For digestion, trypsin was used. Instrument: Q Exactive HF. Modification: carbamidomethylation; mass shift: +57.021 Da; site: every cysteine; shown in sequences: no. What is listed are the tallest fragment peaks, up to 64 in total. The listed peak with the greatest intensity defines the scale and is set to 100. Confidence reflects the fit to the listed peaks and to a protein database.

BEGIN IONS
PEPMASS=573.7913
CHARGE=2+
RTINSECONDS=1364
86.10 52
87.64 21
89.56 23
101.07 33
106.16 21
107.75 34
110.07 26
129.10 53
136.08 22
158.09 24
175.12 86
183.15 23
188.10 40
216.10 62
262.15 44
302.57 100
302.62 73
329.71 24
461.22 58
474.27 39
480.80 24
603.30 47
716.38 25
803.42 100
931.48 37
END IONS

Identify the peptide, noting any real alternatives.
NTQSIEEAVR, firm

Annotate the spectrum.
175.12 (y1); 474.27 (y4); 603.30 (y5); 716.38 (y6); 803.42 (y7); 931.48 (y8); 216.10 (b2); 158.09 (y1-NH3); 188.10 (a2); 86.10 (imm. L/I); 101.07 (imm. Q)